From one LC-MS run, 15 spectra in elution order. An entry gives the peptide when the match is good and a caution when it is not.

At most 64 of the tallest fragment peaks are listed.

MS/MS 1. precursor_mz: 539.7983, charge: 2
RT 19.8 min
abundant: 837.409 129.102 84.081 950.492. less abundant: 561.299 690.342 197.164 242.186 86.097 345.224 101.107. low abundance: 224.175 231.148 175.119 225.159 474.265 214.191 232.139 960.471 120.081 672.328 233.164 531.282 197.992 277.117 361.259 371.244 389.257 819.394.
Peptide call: KIFESEIGR, confident
Chemical formula: C48H79N13O15
Error: +0.2 ppm
Cleavages seen: 8 of 8
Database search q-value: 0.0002
What each peak is: K-NH3 immonium at 84.081, L/I immonium at 86.097, a1 at 101.107, F immonium at 120.081, y1 at 175.119, a2 at 214.191, b2-H2O at 224.175, b2-NH3 at 225.159, y2 at 232.139, b2 at 242.186, int. FE at 277.117, y3 at 345.224, a3 at 361.259, b3-H2O at 371.244, b3 at 389.257, y4 at 474.265, parent-NH3++ at 531.282, y5 at 561.299, y6-H2O at 672.328, y6 at 690.342, y7-H2O at 819.394, y7 at 837.409, y8 at 950.492

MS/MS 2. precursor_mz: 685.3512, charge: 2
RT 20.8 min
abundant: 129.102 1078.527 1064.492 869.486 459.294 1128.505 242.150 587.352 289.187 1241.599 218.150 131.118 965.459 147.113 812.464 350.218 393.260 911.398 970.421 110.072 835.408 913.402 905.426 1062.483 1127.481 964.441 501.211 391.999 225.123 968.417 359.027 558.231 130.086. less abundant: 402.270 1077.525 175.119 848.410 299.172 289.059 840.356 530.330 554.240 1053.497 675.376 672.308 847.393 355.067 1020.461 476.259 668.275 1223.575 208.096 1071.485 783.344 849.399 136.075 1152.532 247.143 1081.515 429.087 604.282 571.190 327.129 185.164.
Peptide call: VLHC(triox)GPQGAGLAAK, fairly confident
Chemical formula: C57H96N18O19S
Error: +4.3 ppm
Cleavages seen: 10 of 13
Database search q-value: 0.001
What each peak is: H immonium at 110.072, y1-H2O at 129.102, y1-NH3 at 130.086, y1 at 147.113, a2 at 185.164, y2 at 218.150, int. AGL at 242.150, int. HC(triox) at 289.059, y3 at 289.187, int. GAGL at 299.172, b3 at 350.218, y4 at 402.270, y5 at 459.294, b4 at 501.211, y6 at 530.330, b5 at 558.231, y7 at 587.352, b7 at 783.344, y9 at 812.464, b8 at 840.356, y10 at 869.486, b9 at 911.398, b10 at 968.417, y11 at 1020.461, b11-NH3 at 1064.492, b11 at 1081.515, b12 at 1152.532, b13 at 1223.575

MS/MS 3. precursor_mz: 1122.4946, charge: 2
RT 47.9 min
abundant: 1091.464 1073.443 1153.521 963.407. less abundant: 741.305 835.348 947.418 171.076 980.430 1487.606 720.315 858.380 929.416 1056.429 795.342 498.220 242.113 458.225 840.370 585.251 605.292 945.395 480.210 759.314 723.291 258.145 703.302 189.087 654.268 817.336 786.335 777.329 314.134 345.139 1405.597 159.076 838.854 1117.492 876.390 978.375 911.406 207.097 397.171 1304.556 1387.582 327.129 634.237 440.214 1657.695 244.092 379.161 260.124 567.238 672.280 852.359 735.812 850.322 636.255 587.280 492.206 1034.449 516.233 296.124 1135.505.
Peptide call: IGSAEFDDQQPDTTTSSSVAST, fairly confident
Chemical formula: C91H142N24O42
Error: +1.5 ppm
Cleavages seen: 8 of 21
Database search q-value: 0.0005
What each peak is: int. SA at 159.076, y2-H2O at 189.087, y2 at 207.097, int. DQ at 244.092, b3 at 258.145, y3-H2O at 260.124, int. PDT-H2O at 296.124, int. PDT at 314.134, int. GSAE at 345.139, b5-H2O at 440.214, b5 at 458.225, int. PDTTT at 516.233, b6-H2O at 587.280, b6 at 605.292, b7 at 720.315, b8-H2O at 817.336, b8 at 835.348, b9-H2O at 945.395, b9 at 963.407, b10 at 1091.464, y12-H2O at 1135.505, y12 at 1153.521

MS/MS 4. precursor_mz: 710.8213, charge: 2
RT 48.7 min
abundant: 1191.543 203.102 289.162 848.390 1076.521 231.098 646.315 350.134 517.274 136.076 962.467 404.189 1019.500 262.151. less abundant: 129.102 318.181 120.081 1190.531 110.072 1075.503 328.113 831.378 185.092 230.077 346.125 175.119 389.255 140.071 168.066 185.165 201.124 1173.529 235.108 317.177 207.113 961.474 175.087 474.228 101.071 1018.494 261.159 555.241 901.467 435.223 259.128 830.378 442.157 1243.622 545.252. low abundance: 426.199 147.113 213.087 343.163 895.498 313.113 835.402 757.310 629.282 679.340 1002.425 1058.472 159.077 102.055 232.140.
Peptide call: TEDGGLW(ox)ELDGGR, fairly confident
Chemical formula: C59H89N17O24
Error: +1.0 ppm
Cleavages seen: 11 of 12
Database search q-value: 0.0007
What each peak is: E immonium at 102.055, y1 at 175.119, a2 at 203.102, b2-H2O at 213.087, int. DGG at 230.077, b2 at 231.098, y2 at 232.140, y3 at 289.162, b3-H2O at 328.113, int. DGGL at 343.163, b3 at 346.125, y4 at 404.189, b5-H2O at 442.157, y5 at 517.274, b6-H2O at 555.241, y6-NH3 at 629.282, y6 at 646.315, b7-H2O at 757.310, y7-H2O at 830.378, y7 at 848.390, y8 at 961.474, y9 at 1018.494

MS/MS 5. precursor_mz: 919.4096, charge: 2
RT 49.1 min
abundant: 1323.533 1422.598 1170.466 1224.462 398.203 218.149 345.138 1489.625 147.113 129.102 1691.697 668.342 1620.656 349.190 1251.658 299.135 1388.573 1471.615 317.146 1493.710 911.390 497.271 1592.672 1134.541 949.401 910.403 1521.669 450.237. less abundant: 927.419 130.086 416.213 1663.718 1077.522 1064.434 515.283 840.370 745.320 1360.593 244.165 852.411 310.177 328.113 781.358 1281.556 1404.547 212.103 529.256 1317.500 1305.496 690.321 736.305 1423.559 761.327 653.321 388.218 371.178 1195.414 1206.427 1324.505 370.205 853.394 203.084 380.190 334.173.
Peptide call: ASGTVVVC(cam)DSGDFATMAK plus a sodium ion in place of a proton (+21.982 Da), site not determined, fairly confident
What each peak is: y1-H2O at 129.102, y1-NH3 at 130.086, y1 at 147.113, int. MA at 203.084, y2 at 218.149, b4-H2O at 299.135, b4 at 317.146, y3 at 349.190, a5 at 388.218, b5-H2O at 398.203, b5 at 416.213, y4 at 450.237, b6-H2O at 497.271, b6 at 515.283, y6 at 668.342, y16++ at 840.370, parent-H2O++ at 910.403, b9 at 911.390, y9 at 927.419, y10 at 1064.434, b12 at 1170.466, y11 at 1224.462, y12 at 1323.533, b14 at 1388.573, y13 at 1422.598, b15-H2O at 1471.615, b15 at 1489.625, y14 at 1521.669, a16 at 1592.672, b16 at 1620.656, b17 at 1691.697

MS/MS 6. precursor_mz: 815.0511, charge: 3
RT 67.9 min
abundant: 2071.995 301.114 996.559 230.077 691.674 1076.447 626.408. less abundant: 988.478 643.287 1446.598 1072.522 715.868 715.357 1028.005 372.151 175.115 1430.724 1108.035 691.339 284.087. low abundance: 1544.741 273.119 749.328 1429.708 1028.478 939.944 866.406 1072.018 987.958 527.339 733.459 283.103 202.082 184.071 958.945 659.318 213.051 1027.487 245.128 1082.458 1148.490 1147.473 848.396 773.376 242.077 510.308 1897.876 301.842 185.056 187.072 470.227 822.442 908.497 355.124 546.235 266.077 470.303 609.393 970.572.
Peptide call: NDAAPPFWN(deam)GFGGDAPSDVPVRR, fairly confident
Chemical formula: C109H155N31O34
Error: -1.6 ppm
Cleavages seen: 8 of 22
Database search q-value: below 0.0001
What each peak is: int. DA at 187.072, a2 at 202.082, b2-NH3 at 213.051, b2 at 230.077, int. PF at 245.128, a3 at 273.119, b3-H2O at 283.103, b3-NH3 at 284.087, b3 at 301.114, b4-NH3 at 355.124, b4 at 372.151, y4-NH3 at 510.308, y4 at 527.339, int. PFWN(deam) at 546.235, y5 at 626.408, int. PPFWN(deam) at 643.287, y14++ at 715.357, y8-NH3 at 908.497, y9 at 996.559, y19-H2O++ at 1027.487, y20++ at 1072.018, y14 at 1429.708, y15 at 1544.741, y19 at 2071.995

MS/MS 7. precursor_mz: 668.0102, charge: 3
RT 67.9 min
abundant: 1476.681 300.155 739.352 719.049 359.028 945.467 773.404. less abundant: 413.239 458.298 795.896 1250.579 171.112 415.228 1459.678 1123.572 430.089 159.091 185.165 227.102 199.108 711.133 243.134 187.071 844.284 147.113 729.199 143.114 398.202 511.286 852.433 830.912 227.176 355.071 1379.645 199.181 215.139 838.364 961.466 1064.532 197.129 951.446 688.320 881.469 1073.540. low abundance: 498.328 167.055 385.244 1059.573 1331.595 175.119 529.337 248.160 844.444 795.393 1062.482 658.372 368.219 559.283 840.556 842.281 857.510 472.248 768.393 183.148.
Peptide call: IGELLPEGELLQEGSPGNK + a sodium ion in place of a proton (+21.982 Da) (site open), fairly confident
What each peak is: y1 at 147.113, b2 at 171.112, b3 at 300.155, a4 at 385.244, y4-NH3 at 398.202, b4 at 413.239, y4 at 415.228, y6 at 559.283, y15++ at 795.393, y8 at 838.364, y9 at 951.446, y10 at 1064.532, y13 at 1379.645, y14-NH3 at 1459.678, y14 at 1476.681

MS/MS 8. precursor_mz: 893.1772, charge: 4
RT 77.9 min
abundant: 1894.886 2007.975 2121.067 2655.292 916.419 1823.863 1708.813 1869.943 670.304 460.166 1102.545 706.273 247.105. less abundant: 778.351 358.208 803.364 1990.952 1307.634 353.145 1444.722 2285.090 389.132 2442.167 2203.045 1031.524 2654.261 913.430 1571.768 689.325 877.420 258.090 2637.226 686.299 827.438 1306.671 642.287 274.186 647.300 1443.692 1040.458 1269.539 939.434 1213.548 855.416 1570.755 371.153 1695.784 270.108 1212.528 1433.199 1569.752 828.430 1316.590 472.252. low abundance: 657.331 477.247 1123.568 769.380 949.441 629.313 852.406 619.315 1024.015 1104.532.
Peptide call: VM(ox)PC(cam)MAPLPDGTYLIAN(deam)GAHHGFAGFGLANNPNK, tentative; alternatively VMPC(cam)M(ox)APLPDGTYLIAN(deam)GAHHGFAGFGLANNPNK, doubtful
What each peak is, assuming the first: int. PC(cam) at 258.090, int. PDG at 270.108, y3 at 358.208, int. PDGT at 371.153, int. PC(cam)M at 389.132, int. PC(cam)MA at 460.166, y4 at 472.252, int. PDGTYL at 647.300, y6 at 657.331, int. PC(cam)MAPL at 670.304, b6 at 706.273, y8 at 827.438, b8-CH4SO at 852.406, b8 at 916.419, y19-NH3++ at 939.434, y10 at 1031.524, y11 at 1102.545, y13 at 1306.671, y14 at 1443.692, y17 at 1708.813, y18 at 1823.863, y19 at 1894.886, y20-NH3 at 1990.952, y20 at 2007.975, y21 at 2121.067, y24 at 2442.167, y26-NH3 at 2637.226, y26 at 2654.261

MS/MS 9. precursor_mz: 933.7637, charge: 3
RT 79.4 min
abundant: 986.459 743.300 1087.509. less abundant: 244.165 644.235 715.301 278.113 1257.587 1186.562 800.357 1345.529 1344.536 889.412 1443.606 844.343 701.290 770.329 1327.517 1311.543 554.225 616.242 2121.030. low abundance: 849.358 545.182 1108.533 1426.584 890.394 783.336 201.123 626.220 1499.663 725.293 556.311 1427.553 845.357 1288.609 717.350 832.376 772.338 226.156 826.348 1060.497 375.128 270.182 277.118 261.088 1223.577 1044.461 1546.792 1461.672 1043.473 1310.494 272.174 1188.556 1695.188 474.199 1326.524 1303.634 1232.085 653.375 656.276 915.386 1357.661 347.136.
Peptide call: YNFEFVDENGEVVAVTPGDGD(-h2o)GYVPK, leaning; alternatively YNFEFVDENGEVVAVTPGD(-h2o)GDGYVPK, doubtful
What each peak is, assuming the first: int. VT at 201.123, y2-H2O at 226.156, y2 at 244.165, b2-NH3 at 261.088, int. VVA at 270.182, int. FE at 277.118, b2 at 278.113, int. GD(-h2o)GY at 375.128, b4 at 554.225, b5 at 701.290, y7 at 717.350, b6-NH3 at 783.336, b6 at 800.357, y8 at 832.376, y9 at 889.412, b7 at 915.386, y10 at 986.459, y11 at 1087.509, y12 at 1186.562, y13 at 1257.587, b11-H2O at 1326.524, b11-NH3 at 1327.517, b11 at 1344.536, b11 13C at 1345.529, b12-NH3 at 1426.584, b12 at 1443.606

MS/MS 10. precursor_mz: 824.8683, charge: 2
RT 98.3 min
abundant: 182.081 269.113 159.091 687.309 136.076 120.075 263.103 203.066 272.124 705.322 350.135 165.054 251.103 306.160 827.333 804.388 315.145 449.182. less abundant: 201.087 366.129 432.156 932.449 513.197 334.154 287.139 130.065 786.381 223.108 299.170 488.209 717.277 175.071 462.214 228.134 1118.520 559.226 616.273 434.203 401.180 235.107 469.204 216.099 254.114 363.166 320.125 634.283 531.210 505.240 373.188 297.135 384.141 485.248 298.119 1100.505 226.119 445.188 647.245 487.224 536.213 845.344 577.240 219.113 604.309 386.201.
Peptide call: EAAFSQAVQWFDSY, confident
Chemical formula: C77H101N17O24
Error: +0.9 ppm
Cleavages seen: 10 of 13
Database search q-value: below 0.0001
What each peak is: Y immonium at 136.076, W immonium at 159.091, int. DS-CO at 175.071, y1 at 182.081, b2 at 201.087, int. DS at 203.066, int. SQ at 216.099, int. AF at 219.113, int. VQ at 228.134, int. FS at 235.107, y2-H2O at 251.103, b3-H2O at 254.114, int. FD at 263.103, y2 at 269.113, b3 at 272.124, int. QAV at 299.170, int. WF-CO at 306.160, int. QW at 315.145, int. WF at 334.154, int. FDS at 350.135, int. FSQ at 363.166, y3-H2O at 366.129, y3 at 384.141, int. SQAV at 386.201, b4-H2O at 401.180, int. AFSQ at 434.203, int. WFD at 449.182, int. QWF at 462.214, int. AVQW at 485.248, b5-H2O at 488.209, y4-H2O at 513.197, y4 at 531.210, int. WFDS at 536.213, int. QWFD at 577.240, b6-H2O at 616.273, b6 at 634.283, b7-H2O at 687.309, b7 at 705.322, b8-H2O at 786.381, b8 at 804.388, y6-H2O at 827.333, y6 at 845.344, b9 at 932.449, b10-H2O at 1100.505, b10 at 1118.520

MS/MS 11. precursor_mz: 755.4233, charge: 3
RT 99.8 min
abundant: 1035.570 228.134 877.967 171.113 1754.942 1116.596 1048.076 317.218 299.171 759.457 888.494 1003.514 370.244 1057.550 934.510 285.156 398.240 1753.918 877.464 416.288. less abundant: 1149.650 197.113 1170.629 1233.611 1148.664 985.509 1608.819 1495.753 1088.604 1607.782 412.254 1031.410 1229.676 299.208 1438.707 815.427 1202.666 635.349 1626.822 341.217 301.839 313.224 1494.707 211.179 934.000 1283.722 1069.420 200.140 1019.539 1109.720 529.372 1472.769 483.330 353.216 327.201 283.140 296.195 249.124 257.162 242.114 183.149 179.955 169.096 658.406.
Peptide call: unidentified

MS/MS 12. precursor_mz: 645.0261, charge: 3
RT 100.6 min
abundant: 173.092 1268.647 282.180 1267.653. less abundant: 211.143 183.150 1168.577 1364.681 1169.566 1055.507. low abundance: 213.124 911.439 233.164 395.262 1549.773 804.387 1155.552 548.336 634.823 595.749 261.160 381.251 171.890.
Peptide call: IFGPEMHVSGIVPLALVPG, fairly confident
Chemical formula: C91H145N21O23S
Error: +1.1 ppm
Cleavages seen: 7 of 18
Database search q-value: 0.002
What each peak is: y2 at 173.092, int. PL-CO at 183.150, int. PL at 211.143, a2 at 233.164, b2 at 261.160, int. PLA at 282.180, int. VPLA at 381.251, int. PLAL at 395.262, b8 at 911.439, b10 at 1055.507, b11 at 1168.577, b12 at 1267.653, b13 at 1364.681

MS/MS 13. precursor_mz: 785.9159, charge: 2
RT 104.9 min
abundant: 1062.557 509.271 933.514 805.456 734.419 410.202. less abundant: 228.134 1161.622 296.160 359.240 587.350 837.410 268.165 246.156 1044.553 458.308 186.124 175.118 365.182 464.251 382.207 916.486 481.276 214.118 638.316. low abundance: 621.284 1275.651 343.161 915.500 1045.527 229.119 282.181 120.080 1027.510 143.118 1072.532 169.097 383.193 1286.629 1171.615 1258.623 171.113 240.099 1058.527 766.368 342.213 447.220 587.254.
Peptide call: (pyro)-EAINVEQAFEVIAR, leaning
What each peak is: F immonium at 120.080, y1 at 175.118, int. NV-CO at 186.124, int. NV at 214.118, int. IN at 228.134, int. VE at 229.119, y2 at 246.156, a3 at 268.165, b3 at 296.160, y3-NH3 at 342.213, int. NVE at 343.161, y3 at 359.240, a4 at 382.207, b4 at 410.202, int. AFEV at 447.220, y4 at 458.308, a5 at 481.276, b5 at 509.271, y5 at 587.350, b6-NH3 at 621.284, b6 at 638.316, y6 at 734.419, b7 at 766.368, y7 at 805.456, b8 at 837.410, y8-H2O at 915.500, y8-NH3 at 916.486, y8 at 933.514, y9-H2O at 1044.553, y9-NH3 at 1045.527, y9 at 1062.557, y10 at 1161.622

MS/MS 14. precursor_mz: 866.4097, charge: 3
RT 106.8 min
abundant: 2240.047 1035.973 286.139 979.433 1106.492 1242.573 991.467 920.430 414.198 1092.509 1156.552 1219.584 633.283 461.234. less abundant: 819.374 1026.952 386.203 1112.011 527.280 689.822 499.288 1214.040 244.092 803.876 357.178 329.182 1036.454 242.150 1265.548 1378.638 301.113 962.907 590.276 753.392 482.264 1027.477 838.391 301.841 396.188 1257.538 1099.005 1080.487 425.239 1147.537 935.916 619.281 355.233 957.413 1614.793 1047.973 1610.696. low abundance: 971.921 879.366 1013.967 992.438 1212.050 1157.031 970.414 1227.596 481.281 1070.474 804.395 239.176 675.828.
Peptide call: LGDAGILSLEEEIIDATTQEGQEK + a calcium ion in place of two protons (+37.947 Da) (site open), fairly confident
What each peak is: int. AGI at 242.150, int. GDA at 244.092, b3 at 286.139, int. GDAG at 301.113, a4 at 329.182, int. AGIL at 355.233, b4 at 357.178, y3-H2O at 386.203, b5-H2O at 396.188, b5 at 414.198, y4 at 461.234, a6 at 499.288, b6 at 527.280, y5 at 590.276, y7 at 819.374, y15++ at 879.366, y8 at 920.430, y16++ at 935.916, y17-H2O++ at 970.414, y17++ at 979.433, y9 at 991.467, y18-H2O++ at 1026.952, y18-NH3++ at 1027.477, y18++ at 1035.973, y19++ at 1092.509, y10 at 1106.492, y20-H2O++ at 1112.011, y21-H2O++ at 1147.537, y21++ at 1156.552, y22++ at 1214.040, y11 at 1219.584, y23++ at 1242.573, b12 at 1265.548, b13 at 1378.638

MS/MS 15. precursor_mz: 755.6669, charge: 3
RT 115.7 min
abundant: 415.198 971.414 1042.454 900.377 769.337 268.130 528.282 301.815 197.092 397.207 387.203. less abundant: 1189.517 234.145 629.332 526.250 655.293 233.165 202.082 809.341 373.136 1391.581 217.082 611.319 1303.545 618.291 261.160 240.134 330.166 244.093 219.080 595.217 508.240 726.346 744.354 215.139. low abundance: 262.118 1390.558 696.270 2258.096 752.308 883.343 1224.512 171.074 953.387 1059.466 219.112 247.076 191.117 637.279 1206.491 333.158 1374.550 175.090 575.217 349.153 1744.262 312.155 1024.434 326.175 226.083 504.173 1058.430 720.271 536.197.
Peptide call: VN(-nh3)AFLTDMSNFAAMNEEYSK, leaning
What each peak is: int. AF-CO at 191.117, b2 at 197.092, int. SN at 202.082, int. LT at 215.139, int. TD at 217.082, int. MS at 219.080, int. AF at 219.112, int. NE-H2O at 226.083, int. FL-CO at 233.165, y2 at 234.145, a3 at 240.134, int. NE at 244.093, int. DM at 247.076, int. FL at 261.160, int. NF at 262.118, b3 at 268.130, int. LTD-H2O at 312.155, int. LTD at 330.166, int. NFA at 333.158, int. SNF at 349.153, int. NEE at 373.136, a4 at 387.203, y3 at 397.207, b4 at 415.198, int. MNEE at 504.173, y4-H2O at 508.240, y4 at 526.250, b5 at 528.282, int. NEEY at 536.197, b6-H2O at 611.319, b6 at 629.332, y5-H2O at 637.279, y5 at 655.293, b7-H2O at 726.346, b7 at 744.354, y6-NH3 at 752.308, y6 at 769.337, y7-NH3 at 883.343, y7 at 900.377, y8 at 971.414, y9-H2O at 1024.434, y9 at 1042.454, y10 at 1189.517

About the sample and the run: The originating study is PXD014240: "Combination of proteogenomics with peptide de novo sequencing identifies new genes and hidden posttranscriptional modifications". Taxonomy: Sordaria macrospora. Sample details: strain: R19027 (wild type); genotype: wild type; genome: PRJNA391581; material: mycelium; time: 7 days; medium: BMM liquid medium; method: trypsin digestion, pH 8. Digest: trypsin.